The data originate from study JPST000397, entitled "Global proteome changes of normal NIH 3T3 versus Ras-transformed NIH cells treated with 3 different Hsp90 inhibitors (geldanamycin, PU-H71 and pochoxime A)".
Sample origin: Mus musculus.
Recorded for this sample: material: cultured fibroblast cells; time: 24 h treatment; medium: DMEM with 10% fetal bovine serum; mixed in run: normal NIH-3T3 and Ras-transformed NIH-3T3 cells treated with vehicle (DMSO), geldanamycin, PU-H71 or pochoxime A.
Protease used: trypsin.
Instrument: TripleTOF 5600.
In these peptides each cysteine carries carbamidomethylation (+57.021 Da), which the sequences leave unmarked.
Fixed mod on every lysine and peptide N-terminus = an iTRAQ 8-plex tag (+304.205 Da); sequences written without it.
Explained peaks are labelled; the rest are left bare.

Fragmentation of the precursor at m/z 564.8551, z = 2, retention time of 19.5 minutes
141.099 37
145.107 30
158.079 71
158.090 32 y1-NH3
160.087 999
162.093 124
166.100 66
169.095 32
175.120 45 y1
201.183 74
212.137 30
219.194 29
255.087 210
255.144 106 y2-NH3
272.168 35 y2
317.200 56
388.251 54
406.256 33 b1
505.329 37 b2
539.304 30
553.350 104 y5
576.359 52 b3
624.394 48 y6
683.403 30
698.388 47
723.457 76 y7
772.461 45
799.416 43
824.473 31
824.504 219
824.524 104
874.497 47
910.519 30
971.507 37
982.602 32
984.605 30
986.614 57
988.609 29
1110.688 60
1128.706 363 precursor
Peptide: TVAPALPR
Conf.: secure, 99%
Mods: only the fixed ones | Elemental formula: C44[13C]7H89N14[15N]O13 | Error: -1.2 ppm | Share of listed intensity explained: 26% | Backbone bonds with an ion: 5 of 7 | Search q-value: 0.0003 | Source protein: Endoplasmic reticulum junction formation protein lunapark (Lnpk, Q7TQ95)